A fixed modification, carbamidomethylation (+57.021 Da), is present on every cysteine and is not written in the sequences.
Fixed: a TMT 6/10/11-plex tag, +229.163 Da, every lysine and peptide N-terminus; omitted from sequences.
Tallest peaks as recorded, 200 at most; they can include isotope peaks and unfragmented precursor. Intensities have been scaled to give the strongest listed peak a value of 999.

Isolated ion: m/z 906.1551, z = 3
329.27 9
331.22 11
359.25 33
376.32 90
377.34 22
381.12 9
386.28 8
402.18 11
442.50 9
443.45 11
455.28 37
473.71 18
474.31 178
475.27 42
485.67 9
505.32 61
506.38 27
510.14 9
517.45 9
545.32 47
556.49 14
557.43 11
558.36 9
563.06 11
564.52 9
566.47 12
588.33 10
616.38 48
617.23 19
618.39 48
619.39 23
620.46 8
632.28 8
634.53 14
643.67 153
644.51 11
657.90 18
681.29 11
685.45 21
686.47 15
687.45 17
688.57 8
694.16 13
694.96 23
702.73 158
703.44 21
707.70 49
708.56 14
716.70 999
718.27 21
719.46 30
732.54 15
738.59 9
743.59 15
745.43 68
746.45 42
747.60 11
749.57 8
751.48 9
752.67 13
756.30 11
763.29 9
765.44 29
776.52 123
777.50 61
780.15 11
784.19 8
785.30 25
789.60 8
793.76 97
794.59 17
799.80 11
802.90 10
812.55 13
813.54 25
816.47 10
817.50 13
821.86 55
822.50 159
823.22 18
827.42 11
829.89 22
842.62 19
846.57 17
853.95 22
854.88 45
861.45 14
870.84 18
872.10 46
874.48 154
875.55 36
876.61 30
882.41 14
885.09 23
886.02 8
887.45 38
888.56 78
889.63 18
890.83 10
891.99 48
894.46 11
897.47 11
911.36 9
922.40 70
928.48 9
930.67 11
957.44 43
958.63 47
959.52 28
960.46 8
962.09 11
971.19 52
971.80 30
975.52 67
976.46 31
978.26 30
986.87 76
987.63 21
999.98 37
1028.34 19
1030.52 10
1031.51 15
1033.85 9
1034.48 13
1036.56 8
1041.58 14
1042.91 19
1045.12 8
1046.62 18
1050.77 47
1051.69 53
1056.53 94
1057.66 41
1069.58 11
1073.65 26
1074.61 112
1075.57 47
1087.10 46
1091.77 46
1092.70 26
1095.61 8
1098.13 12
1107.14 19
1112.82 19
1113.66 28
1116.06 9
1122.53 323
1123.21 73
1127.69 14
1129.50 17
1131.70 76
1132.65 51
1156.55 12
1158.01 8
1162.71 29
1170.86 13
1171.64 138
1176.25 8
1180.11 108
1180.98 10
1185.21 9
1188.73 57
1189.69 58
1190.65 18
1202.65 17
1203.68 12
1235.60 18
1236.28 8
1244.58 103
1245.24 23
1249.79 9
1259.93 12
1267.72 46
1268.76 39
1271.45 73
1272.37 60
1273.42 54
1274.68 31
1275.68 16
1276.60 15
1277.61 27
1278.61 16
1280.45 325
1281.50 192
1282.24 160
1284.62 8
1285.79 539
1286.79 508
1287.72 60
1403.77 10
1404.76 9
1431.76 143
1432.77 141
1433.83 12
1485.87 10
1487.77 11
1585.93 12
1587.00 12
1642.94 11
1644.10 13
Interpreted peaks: y1 +K = 376.32, y2 +E = 505.32, y3 +L = 618.39, y4 +T = 719.46, y5 +G = 776.52, y8 +PEE = 1131.70, y9 +G = 1188.73, y10 +P = 1285.79, y10^2 = 643.67, y14^2 = 986.87, y17^2 +AAE = 1122.53, y18^2 +D = 1180.11, b1 +E = 359.25, b2 +D = 474.31, b3 +A = 545.32, b4 +A = 616.38, b5 +E = 745.43, b6 +E = 874.48, b7 +T = 975.52, b8 +V = 1074.61, b9 +K = 1431.76, b9^2 = 716.70, b11^2 +PG = 793.76, b14^2 +PEE = 971.19, y6-NH3 = 888.56, y10-H2O = 1267.72, b8-H2O = 1056.53, y1 M+1 = 377.34, b2 M+1 = 475.27, y2 M+1 = 506.38, b4 M+1 = 617.23, y3 M+1 = 619.39, b5 M+1 = 746.45, y5 M+1 = 777.50, b6 M+1 = 875.55, y6-NH3 M+1 = 889.63, b7 M+1 = 976.46, b8-H2O M+1 = 1057.66, b8 M+1 = 1075.57, y8 M+1 = 1132.65, y10 M+1 = 1286.79, b9 M+1 = 1432.77
Candidates, best first:
1) EDAAEETVKPGPEEGTLEK [0.99]
Theoretical neutral mass: 2715.4423 Da | Precursor error: +0.4 ppm | Taxon: Homo sapiens | Residues the ladder does not order: P12-E14

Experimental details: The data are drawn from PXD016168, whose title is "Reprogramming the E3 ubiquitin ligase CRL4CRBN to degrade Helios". The sample was prepared from Homo sapiens. Sample details: run type: fraction series; strain: Jurkat; material: cells; health: T-cell acute lymphoblastic leukemia cell line; time: 4 hours; tmt channels: vehicle (DMSO) x3, ALV1 1 µM, ALV2 1 µM; fraction: 23. The peptides come from proteins digested with trypsin. MS instrument: Orbitrap Fusion Lumos | fragmentation: CID. The fragment scans are low resolution (about ±0.5 m/z).